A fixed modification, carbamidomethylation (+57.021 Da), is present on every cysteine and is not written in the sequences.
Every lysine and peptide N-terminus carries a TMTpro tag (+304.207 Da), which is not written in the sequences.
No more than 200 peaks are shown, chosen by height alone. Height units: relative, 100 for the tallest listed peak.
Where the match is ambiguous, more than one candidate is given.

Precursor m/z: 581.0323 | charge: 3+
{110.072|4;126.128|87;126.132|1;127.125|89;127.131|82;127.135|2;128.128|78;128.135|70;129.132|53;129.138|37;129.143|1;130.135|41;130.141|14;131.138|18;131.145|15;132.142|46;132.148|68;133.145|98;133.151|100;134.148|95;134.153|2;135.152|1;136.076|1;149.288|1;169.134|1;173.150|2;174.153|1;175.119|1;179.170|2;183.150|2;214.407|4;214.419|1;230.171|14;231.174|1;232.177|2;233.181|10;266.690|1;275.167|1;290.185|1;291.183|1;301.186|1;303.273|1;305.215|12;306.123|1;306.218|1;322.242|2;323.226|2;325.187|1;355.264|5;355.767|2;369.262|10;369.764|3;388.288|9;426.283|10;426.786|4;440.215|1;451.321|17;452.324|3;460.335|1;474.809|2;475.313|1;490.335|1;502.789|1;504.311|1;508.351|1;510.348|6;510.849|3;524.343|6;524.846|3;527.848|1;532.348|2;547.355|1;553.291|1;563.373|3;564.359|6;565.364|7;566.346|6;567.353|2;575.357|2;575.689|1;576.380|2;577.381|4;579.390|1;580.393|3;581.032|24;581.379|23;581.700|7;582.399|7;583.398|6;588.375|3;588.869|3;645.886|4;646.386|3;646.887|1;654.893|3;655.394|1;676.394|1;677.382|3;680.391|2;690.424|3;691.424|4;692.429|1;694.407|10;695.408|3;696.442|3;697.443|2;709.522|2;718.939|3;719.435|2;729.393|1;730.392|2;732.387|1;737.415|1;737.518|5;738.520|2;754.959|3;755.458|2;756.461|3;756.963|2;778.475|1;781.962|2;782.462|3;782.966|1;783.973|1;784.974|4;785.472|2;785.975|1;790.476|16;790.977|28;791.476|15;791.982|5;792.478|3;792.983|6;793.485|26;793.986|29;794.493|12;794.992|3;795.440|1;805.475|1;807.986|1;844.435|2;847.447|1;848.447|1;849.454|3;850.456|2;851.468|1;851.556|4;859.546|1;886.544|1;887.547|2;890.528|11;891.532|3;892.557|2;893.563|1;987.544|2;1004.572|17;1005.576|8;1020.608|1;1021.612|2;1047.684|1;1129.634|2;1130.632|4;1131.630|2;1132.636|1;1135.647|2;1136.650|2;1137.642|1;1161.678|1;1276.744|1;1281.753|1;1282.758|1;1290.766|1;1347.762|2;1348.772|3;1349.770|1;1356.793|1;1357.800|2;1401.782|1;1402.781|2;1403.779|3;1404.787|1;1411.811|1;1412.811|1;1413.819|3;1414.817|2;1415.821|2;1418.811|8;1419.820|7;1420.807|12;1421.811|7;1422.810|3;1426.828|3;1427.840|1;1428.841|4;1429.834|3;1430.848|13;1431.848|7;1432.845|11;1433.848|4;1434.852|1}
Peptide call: KNPVQDK
Match probability: 99%
Mods: only the fixed ones | Calculated monoisotopic mass: 1740.0716 Da | Error: +2.0 ppm | Matched intensity: 70% | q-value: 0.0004 | Neutral mass: 1740.075 Da
Annotation: tag reporter = 133.151, tag reporter = 133.145, tag reporter = 134.148, tag reporter = 127.125, tag reporter = 126.128, tag reporter = 127.131, tag reporter = 128.128, tag reporter = 128.135, tag reporter = 132.148, tag reporter = 129.132, tag reporter = 132.142, tag reporter = 130.135, tag reporter = 129.138, parent+++ = 581.032, tag reporter = 131.138, y6 = 1004.572, y1 = 451.321, tag reporter = 131.145, tag reporter = 130.141, intact tag = 305.215, y5 = 890.528, y3 = 694.407, b2++ = 426.283, b1++ = 369.262, y6 isotope = 1005.576, y2 = 566.346, b4++ = 524.343, b1 = 737.518, b6++ = 645.886, b2 = 851.556, b2++ isotope = 426.786, b1++ isotope = 369.764, b4++ isotope = 524.846, y5 isotope = 891.532, y1 isotope = 452.324, y3-NH3 = 677.382, y3 isotope = 695.408, b5++ = 588.375, b6++ isotope = 646.386, b3++ = 474.809, a1 = 709.522, tag reporter = 134.153, y6-NH3 = 987.544, y2 isotope = 567.353, parent-NH3+++ = 575.357, tag reporter = 127.135, b1 isotope = 738.520, b6++ 2nd isotope = 646.887, b3++ isotope = 475.313, internal-PVQ = 325.187, b4 = 1047.684, tag reporter = 129.143, parent-NH3+++ isotope = 575.689, b6 = 1290.766, tag reporter = 126.132, y6++ = 502.789, tag reporter = 135.152, intact tag isotope = 306.218, internal-PVQD = 440.215, y3-H2O = 676.394, y2-NH3++ = 275.167

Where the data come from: Sample: Homo sapiens. Recorded for this sample: material: cells; health: childhood B cell precursor acute lymphoblastic leukemia; extract: soluble protein after heat treatment; fraction: 55. The protease used was trypsin. Fragmentation: HCD; instrument: Q Exactive HF.